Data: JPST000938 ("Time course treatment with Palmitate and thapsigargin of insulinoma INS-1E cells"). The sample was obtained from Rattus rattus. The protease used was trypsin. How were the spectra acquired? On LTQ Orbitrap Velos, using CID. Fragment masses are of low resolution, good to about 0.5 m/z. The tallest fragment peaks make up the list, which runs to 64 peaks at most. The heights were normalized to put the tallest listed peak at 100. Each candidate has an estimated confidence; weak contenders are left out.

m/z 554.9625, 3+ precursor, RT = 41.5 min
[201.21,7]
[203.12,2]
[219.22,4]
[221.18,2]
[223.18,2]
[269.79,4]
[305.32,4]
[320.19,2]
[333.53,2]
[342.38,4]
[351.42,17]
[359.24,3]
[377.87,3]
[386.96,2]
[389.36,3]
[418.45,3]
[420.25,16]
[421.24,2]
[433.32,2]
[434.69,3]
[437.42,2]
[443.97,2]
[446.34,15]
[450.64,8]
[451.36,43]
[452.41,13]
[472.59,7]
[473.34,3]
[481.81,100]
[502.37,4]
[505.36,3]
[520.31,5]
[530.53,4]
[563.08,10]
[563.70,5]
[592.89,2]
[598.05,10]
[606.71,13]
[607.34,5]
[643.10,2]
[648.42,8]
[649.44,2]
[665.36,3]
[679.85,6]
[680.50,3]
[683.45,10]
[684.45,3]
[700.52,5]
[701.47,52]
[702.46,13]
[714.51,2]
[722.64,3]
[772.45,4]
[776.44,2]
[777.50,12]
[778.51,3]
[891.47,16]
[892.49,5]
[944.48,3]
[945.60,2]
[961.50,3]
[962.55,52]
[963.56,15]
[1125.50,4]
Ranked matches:
* (+304.21)-DIDENAYSK(+304.21), 99%
Molecular formula: C58[13C]14H115N17[15N]2O25
Precursor mass error: -3.9 ppm
Share of listed intensity explained: 80%
Backbone bonds with an ion: 7 of 8
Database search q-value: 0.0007
Protein match: 26S proteasome non-ATPase regulatory subunit 2 (Psmd2, Q4FZT9)
Precursor neutral mass: 1661.866 Da
Residues whose order the peaks leave open: I2-D3
Assignments: 269.79 (y2(2+)), 351.42 (y3(2+)), 389.36 (b4(2+)), 420.25 (b1), 421.24 (b1+i), 433.32 (y1-H2O), 446.34 (b5(2+)), 451.36 (y1), 452.41 (y1+i), 481.81 (b6(2+)), 505.36 (a2), 520.31 (y2-H2O), 563.08 (b7(2+)), 598.05 (b8-H2O(2+)), 606.71 (b8(2+)), 648.42 (b3), 649.44 (b3+i), 683.45 (y3-H2O), 701.47 (y3), 702.46 (y3+i), 772.45 (y4), 777.50 (b4), 778.51 (b4+i), 891.47 (b5), 892.49 (b5+i), 944.48 (b6-H2O), 945.60 (b6-H2O+i), 962.55 (b6), 963.56 (b6+i), 1125.50 (b7)